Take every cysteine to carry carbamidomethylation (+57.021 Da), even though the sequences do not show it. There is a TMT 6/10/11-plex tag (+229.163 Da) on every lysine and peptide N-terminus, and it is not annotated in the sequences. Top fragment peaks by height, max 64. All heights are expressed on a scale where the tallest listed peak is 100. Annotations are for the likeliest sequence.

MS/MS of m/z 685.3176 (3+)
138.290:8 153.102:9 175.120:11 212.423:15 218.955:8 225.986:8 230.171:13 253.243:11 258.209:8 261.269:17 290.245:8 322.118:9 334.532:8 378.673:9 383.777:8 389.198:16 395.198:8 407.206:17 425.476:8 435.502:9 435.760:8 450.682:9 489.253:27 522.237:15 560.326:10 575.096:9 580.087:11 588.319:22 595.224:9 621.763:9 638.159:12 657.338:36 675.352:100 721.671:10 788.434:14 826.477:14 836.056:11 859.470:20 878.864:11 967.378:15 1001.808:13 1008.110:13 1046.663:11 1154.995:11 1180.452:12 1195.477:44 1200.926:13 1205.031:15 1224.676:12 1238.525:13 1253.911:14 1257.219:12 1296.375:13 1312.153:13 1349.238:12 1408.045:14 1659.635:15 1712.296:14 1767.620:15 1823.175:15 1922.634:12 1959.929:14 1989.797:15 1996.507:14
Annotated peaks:
175.120	y1+
407.206	y3+
522.237	y4+
967.378	y8+
1195.477	y10+
489.253	b3+
588.319	b4+
675.352	b5+
788.434	b6+
859.470	b7+
389.198	y3-H2O+
657.338	b5-H2O+
560.326	a4+
230.171	intact tag
Assignment: DSGVSLAPMSENDDTMR - near certain
Theoretical neutral mass: 2052.9295 Da; Mass error: +0.7 ppm; Order not shown by the fragments: D1-G3, P8-M9, S10-D13, T15-M16

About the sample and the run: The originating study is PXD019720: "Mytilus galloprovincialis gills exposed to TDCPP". The sample was prepared from Mytilus galloprovincialis. The sample: run type: fraction series; material: gills; mixed conditions: control, solvent control (acetone) and TDCPP 10 µg/L at 7 and 28 days; extract: high pH reversed-phase peptide fraction; fraction: fraction 1. Protein digestion was performed with trypsin. The mass spectrometer was LTQ Orbitrap Elite.